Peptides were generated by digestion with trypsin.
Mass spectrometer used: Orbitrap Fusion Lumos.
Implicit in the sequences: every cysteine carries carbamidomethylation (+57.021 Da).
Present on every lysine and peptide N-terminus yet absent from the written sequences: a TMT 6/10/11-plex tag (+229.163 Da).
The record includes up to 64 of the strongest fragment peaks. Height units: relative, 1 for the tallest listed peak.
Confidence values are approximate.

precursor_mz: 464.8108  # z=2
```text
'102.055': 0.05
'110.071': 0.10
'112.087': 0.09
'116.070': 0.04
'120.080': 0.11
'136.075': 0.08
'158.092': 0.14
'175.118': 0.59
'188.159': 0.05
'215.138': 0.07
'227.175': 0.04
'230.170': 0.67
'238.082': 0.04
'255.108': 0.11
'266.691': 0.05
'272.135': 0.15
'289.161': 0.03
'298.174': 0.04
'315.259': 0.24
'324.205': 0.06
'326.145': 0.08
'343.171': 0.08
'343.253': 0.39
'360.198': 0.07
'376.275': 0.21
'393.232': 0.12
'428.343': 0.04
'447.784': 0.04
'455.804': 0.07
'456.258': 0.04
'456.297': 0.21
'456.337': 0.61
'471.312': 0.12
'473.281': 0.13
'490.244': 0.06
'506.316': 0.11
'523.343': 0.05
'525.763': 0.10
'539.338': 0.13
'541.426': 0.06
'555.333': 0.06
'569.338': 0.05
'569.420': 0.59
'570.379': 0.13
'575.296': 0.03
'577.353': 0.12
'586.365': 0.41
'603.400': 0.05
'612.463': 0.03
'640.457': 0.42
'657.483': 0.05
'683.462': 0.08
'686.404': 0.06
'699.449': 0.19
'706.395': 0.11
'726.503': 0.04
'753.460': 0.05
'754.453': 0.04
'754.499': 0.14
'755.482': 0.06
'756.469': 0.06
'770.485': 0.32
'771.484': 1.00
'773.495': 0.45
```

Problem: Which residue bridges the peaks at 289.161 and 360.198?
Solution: The peaks are 71.037 apart, matching alanine (A) with residue mass 71.037.

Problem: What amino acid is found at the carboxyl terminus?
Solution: R (arginine).

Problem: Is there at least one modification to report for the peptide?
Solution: No, there is none to report.

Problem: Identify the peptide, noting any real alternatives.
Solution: LLLAGGR
Assignment confidence: strong

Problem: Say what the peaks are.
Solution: 112.087 imm R-NH3 | 158.092 y1-NH3+ | 175.118 y1+ | 227.175 LL internal | 230.170 cleaved tag | 272.135 y3-NH3+ | 289.161 y3+ | 315.259 a1+ | 343.171 y4-NH3+ | 343.253 b1+ | 360.198 y4+ | 428.343 a2+ | 455.804 prec-H2O++ | 456.258 y5-NH3+ | 456.297 prec-NH3++ | 456.337 b2+ | 473.281 y5+ | 541.426 a3+ | 569.338 y6-NH3+ | 569.420 b3+ | 586.365 y6+ | 612.463 a4+ | 640.457 b4+ | 726.503 a6+ | 754.499 b6+